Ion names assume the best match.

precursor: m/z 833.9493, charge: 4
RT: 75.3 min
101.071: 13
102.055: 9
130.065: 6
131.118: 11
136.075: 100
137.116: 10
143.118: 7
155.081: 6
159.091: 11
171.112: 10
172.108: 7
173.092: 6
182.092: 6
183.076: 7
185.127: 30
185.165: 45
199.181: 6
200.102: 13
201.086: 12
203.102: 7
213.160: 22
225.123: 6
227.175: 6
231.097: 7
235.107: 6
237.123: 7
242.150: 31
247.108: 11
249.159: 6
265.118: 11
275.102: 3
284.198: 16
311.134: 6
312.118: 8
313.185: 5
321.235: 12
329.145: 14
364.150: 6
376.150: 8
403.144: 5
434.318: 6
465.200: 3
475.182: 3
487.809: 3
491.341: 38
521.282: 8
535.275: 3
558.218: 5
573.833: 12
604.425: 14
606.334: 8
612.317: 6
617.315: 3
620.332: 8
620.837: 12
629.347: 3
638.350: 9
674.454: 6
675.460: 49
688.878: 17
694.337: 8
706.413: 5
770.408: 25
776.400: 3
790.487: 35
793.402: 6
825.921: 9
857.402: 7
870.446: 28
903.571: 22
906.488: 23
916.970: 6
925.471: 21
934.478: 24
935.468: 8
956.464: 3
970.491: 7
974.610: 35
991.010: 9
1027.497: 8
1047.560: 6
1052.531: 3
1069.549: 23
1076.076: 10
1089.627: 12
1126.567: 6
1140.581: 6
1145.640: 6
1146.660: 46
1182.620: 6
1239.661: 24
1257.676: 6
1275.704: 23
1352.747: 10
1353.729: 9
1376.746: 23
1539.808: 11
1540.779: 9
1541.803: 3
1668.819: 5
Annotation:
- y1, 185.13
- y2, 321.24
- y3, 434.32
- y4, 491.34
- y5, 604.43
- y6, 675.46
- y7, 790.49
- y8, 903.57
- y9, 974.61
- y9^2, 487.81
- y10, 1089.63
- y11, 1146.66
- y11^2, 573.83
- y12, 1275.70
- y12^2, 638.35
- y13, 1376.75
- y13^2, 688.88
- y14, 1539.81
- y14^2, 770.41
- y16^2, 870.45
- y17^2, 934.48
- y18^2, 991.01
- y19^2, 1047.56
- y20^2, 1076.08
- b2, 213.16
- b6, 706.41
- b8, 906.49
- b9, 1069.55
- b9^2, 535.28
- b11, 1239.66
- b11^2, 620.33
- b12, 1352.75
- y12-H2O, 1257.68
- y12-H2O^2, 629.35
- y15-H2O^2, 825.92
- y17-H2O^2, 925.47
- b9-NH3, 1052.53
- a2, 185.17
- int. LG-CO, 143.12
- int. LG, 171.11
- int. QA-CO, 172.11
- int. EA-CO, 173.09
- int. EA-H2O, 183.08
- int. LL-CO, 199.18
- int. QA, 200.10
- int. EA, 201.09
- int. TE-CO, 203.10
- int. LL, 227.18
- int. TE, 231.10
- int. AY, 235.11
- int. YT-CO, 237.12
- int. LQ, 242.15
- int. YT-H2O, 247.11
- int. YT, 265.12
- int. LGL, 284.20
- int. QAE-H2O, 311.13
- int. LQA, 313.19
- int. QAE, 329.15
- int. EAY, 364.15
- int. TEGD, 403.14
- int. AEYT, 465.20
- imm. Q, 101.07
- imm. E, 102.06
- imm. Y, 136.08
- imm. W, 159.09
- b11^2 13C, 620.84
Suggested sequence: IVGNK[+8.0142]WEAYLGLLQAEYTEGDALDALGLK[+8.0142]R[+10.0083]
ID confidence: very strong, 99%
Modifications: a heavy SILAC label on K5, a heavy SILAC label on K29 and a heavy SILAC label on R30
Formula: C132[13C]18H236N30[15N]8O46
Theoretical neutral mass: 3331.7663 Da
Explained intensity: 83%
Backbone bonds with an ion: 23 of 29
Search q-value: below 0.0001
Protein's organism: Homo sapiens
Observed mass: 3331.768 Da
Order not shown by the fragments: I1-V2, G3-W6, E7-A8, A15-E16

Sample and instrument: Species of origin: Homo sapiens. The sample: strain: HEK293T; material: nuclear extract pull-down; extract: mononucleosome pull-down, in-gel digest; bait: H2AK119ub1 mononucleosome and unmodified H2A mononucleosome mixed. Protease for the digest: trypsin. Precursors were fragmented using HCD; instrument: Q Exactive.